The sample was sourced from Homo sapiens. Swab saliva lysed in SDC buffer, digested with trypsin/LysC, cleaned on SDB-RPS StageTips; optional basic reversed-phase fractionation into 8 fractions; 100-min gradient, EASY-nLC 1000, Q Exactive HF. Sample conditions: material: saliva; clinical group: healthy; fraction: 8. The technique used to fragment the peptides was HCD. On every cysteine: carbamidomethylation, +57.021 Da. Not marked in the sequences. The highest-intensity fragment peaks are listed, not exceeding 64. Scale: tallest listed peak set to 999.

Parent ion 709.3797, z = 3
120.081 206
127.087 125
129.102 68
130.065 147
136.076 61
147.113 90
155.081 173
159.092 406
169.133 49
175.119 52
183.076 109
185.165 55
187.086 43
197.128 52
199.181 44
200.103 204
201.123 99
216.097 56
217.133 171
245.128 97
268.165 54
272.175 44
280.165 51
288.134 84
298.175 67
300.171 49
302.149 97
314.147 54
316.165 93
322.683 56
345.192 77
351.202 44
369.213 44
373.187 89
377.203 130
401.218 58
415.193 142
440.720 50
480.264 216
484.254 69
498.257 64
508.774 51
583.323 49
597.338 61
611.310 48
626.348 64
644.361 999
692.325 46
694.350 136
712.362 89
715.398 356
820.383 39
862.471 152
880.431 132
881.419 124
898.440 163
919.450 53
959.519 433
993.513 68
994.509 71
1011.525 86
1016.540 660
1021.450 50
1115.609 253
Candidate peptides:
* AQNTPVTWLVGPFAPGITEK (prob. 99%)
Modified residues: none
Chemical formula: C99H152N24O28
Monoisotopic mass: 2125.1208 Da
Error: -1.7 ppm
Explained intensity: 91%
Organism: Homo sapiens
Measured neutral mass: 2125.117 Da
Stretches of unproven order: A1-Q2, P5-V6, P15-I17, T18-E19
Fragment annotation:
120.081	imm. F
127.087	internal GP-CO
129.102	y(1)-H2O
147.113	y(1)
155.081	internal GP
159.092	imm. W
169.133	internal PV-CO
183.076	b(2)-NH3
197.128	internal PV
200.103	b(2)
201.123	internal VT
216.097	internal NT
217.133	internal PF-CO
245.128	internal PF
268.165	internal PGI
272.175	internal WL-CO
280.165	internal TPV-H2O
288.134	internal TW
298.175	internal TPV
300.171	internal WL
302.149	internal GPF
314.147	b(3)
316.165	internal PFA
322.683	y(6) 2+
369.213	internal PGIT
373.187	internal GPFA
377.203	y(3)
401.218	internal TWL
415.193	b(4)
480.264	y(9) 2+
484.254	internal PVTW
498.257	internal PGITE
508.774	y(10) 2+
583.323	a(6)
597.338	internal PVTWL
611.310	b(6)
626.348	y(6)-H2O
644.361	y(6)
694.350	b(7)-H2O
712.362	b(7)
715.398	y(7)
862.471	y(8)
880.431	b(8)-H2O
881.419	b(8)-NH3
898.440	b(8)
959.519	y(9)
993.513	b(9)-H2O
994.509	b(9)-H2O 13C
1011.525	b(9)
1016.540	y(10)
1115.609	y(11)